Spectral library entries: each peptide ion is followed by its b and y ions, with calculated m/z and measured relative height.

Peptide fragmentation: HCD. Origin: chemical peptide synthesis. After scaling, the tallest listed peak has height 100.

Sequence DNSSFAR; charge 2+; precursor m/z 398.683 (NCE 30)
	ion 175.119: 46 y1
	ion 230.077: 30 b2
	ion 246.156: 29 y2
	ion 317.109: 2 b3
	ion 393.224: 85 y3
	ion 480.257: 59 y4
	ion 567.289: 100 y5

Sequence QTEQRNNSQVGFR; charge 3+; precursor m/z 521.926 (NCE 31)
	ion 175.119: 21 y1
	ion 230.114: 7 b2
	ion 239.642: 2 y4^2
	ion 322.187: 7 y2
	ion 359.156: 5 b3
	ion 379.209: 97 y3
	ion 478.277: 100 y4
	ion 539.281: 24 y9^2
	ion 603.310: 36 y10^2
	ion 606.336: 38 y5
	ion 643.316: 2 b5
	ion 667.832: 57 y11^2
	ion 693.368: 30 y6
	ion 695.329: 2 b12^2
	ion 718.355: 40 y12^2
	ion 757.359: 2 b6
	ion 807.411: 3 y7
	ion 921.454: 2 y8

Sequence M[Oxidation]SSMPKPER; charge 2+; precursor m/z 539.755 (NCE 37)
	ion 175.119: 16 y1
	ion 235.075: 35 b2
	ion 265.158: 2 y4^2
	ion 313.685: 14 y5^2
	ion 322.107: 11 b3
	ion 379.205: 4 y6^2
	ion 401.214: 29 y3
	ion 422.721: 4 y7^2
	ion 466.237: 6 y8^2
	ion 529.309: 7 y4
	ion 626.362: 100 y5
	ion 757.403: 17 y6
	ion 844.435: 24 y7
	ion 931.467: 12 y8

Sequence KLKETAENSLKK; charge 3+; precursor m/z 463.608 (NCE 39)
	ion 147.113: 87 y1
	ion 242.186: 80 b2
	ion 275.208: 100 y2
	ion 295.187: 13 y5^2
	ion 370.281: 13 b3
	ion 388.292: 27 y3
	ion 475.324: 53 y4
	ion 499.324: 13 b4
	ion 574.320: 13 y10^2
	ion 589.367: 80 y5
	ion 600.372: 13 b5
	ion 671.409: 13 b6
	ion 718.409: 60 y6
	ion 789.446: 27 y7
	ion 800.451: 13 b7
	ion 890.494: 40 y8
	ion 1001.526: 27 b9
	ion 1019.537: 47 y9

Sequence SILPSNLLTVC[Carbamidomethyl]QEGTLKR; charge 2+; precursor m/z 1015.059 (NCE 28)
	ion 175.119: 4 y1
	ion 201.123: 14 b2
	ion 314.207: 5 b3
	ion 574.367: 4 y5
	ion 703.410: 2 y6
	ion 725.419: 5 b7
	ion 766.417: 3 y13^2
	ion 831.468: 3 y7
	ion 838.503: 3 b8
	ion 858.459: 100 y15^2
	ion 915.001: 27 y16^2
	ion 939.551: 2 b9
	ion 991.499: 16 y8
	ion 1090.567: 9 y9
	ion 1191.615: 18 y10
	ion 1304.699: 15 y11
	ion 1417.783: 3 y12
	ion 1715.911: 6 y15

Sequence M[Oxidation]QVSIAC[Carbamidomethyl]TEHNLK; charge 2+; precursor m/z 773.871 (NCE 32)
	ion 147.113: 7 y1
	ion 260.197: 4 y2
	ion 276.101: 95 b2
	ion 374.240: 13 y3
	ion 375.170: 92 b3
	ion 462.202: 13 b4
	ion 486.732: 3 y8^2
	ion 511.299: 28 y4
	ion 543.274: 2 y9^2
	ion 575.286: 1 b5
	ion 586.790: 5 y10^2
	ion 636.324: 6 y11^2
	ion 640.341: 8 y5
	ion 644.276: 5 b11^2
	ion 646.323: 3 b6
	ion 700.354: 1 y12^2
	ion 741.389: 14 y6
	ion 901.420: 27 y7
	ion 972.457: 75 y8
	ion 1085.541: 27 y9
	ion 1172.573: 100 y10
	ion 1271.641: 44 y11
	ion 1287.546: 2 b11
	ion 1399.700: 1 y12
	ion 1400.630: 2 b12

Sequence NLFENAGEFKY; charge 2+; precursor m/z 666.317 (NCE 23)
	ion 182.081: 13 y1
	ion 228.134: 100 b2
	ion 310.176: 24 y2
	ion 375.203: 42 b3
	ion 457.245: 18 y3
	ion 504.245: 10 b4
	ion 552.753: 22 y9^2
	ion 575.780: 10 b10^2
	ion 586.287: 4 y4
	ion 609.295: 13 y10^2
	ion 618.288: 3 b5
	ion 643.309: 17 y5
	ion 689.325: 7 b6
	ion 714.346: 8 y6
	ion 746.347: 1 b7
	ion 828.389: 17 y7
	ion 875.389: 5 b8
	ion 957.431: 36 y8
	ion 1022.458: 7 b9
	ion 1104.500: 93 y9
	ion 1150.553: 2 b10

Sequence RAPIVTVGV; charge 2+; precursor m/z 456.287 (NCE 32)
	ion 118.086: 23 y1
	ion 175.108: 60 y2
	ion 228.146: 4 b2
	ion 269.179: 3 b5^2
	ion 274.176: 9 y3
	ion 319.703: 12 b6^2
	ion 325.198: 2 b3
	ion 375.224: 2 y4
	ion 438.282: 51 b4
	ion 537.351: 57 b5
	ion 638.398: 100 b6
	ion 737.467: 38 b7
	ion 794.488: 32 b8

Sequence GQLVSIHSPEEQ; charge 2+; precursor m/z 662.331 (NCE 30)
	ion 147.076: 52 y1
	ion 186.087: 100 b2
	ion 276.119: 9 y2
	ion 299.171: 54 b3
	ion 398.240: 8 b4
	ion 502.214: 18 y4
	ion 589.246: 13 y5
	ion 726.305: 15 y6
	ion 735.415: 5 b7
	ion 822.447: 8 b8
	ion 839.389: 7 y7
	ion 926.421: 37 y8
	ion 1025.490: 26 y9
	ion 1048.542: 9 b10
	ion 1138.574: 19 y10
	ion 1177.585: 12 b11

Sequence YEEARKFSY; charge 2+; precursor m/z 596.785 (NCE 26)
	ion 182.081: 20 y1
	ion 269.113: 40 y2
	ion 293.113: 60 b2
	ion 422.156: 10 b3
	ion 450.732: 50 y7^2
	ion 462.732: 50 b7^2
	ion 506.248: 60 b8^2
	ion 515.254: 100 y8^2
	ion 771.415: 30 y6
	ion 777.389: 30 b6
	ion 900.457: 90 y7
	ion 924.457: 30 b7
	ion 1011.489: 10 b8
	ion 1029.500: 30 y8

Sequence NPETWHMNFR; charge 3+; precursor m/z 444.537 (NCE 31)
	ion 175.119: 12 y1
	ion 212.103: 3 b2
	ion 284.139: 7 y4^2
	ion 322.187: 11 y2
	ion 341.146: 2 b3
	ion 352.668: 68 y5^2
	ion 436.230: 51 y3
	ion 445.708: 34 y6^2
	ion 496.232: 25 y7^2
	ion 560.753: 25 y8^2
	ion 567.271: 100 y4
	ion 609.280: 17 y9^2
	ion 628.273: 1 b5
	ion 704.330: 47 y5
	ion 890.409: 14 y6
	ion 991.457: 9 y7
	ion 1120.499: 2 y8

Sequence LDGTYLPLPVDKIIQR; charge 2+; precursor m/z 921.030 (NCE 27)
	ion 175.119: 3 y1
	ion 229.118: 1 b2
	ion 286.140: 1 b3
	ion 303.178: 2 y2
	ion 387.187: 4 b4
	ion 416.262: 2 y3
	ion 484.798: 6 y8^2
	ion 529.346: 1 y4
	ion 550.251: 16 b5
	ion 589.866: 13 y10^2
	ion 646.408: 10 y11^2
	ion 657.441: 9 y5
	ion 663.335: 9 b6
	ion 727.940: 4 y12^2
	ion 760.388: 2 b7
	ion 772.468: 3 y6
	ion 778.464: 1 y13^2
	ion 806.975: 16 y14^2
	ion 864.488: 2 y15^2
	ion 873.472: 3 b8
	ion 968.589: 26 y8
	ion 1081.673: 4 y9
	ion 1178.726: 100 y10
	ion 1291.810: 9 y11
	ion 1454.873: 3 y12

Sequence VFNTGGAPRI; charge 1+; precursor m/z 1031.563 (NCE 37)
	ion 247.144: 85 b2
	ion 361.187: 60 b3
	ion 385.256: 100 y3
	ion 456.293: 25 y4
	ion 462.235: 25 b4
	ion 570.336: 60 y6
	ion 647.315: 20 b7
	ion 671.383: 35 y7
	ion 900.469: 40 b9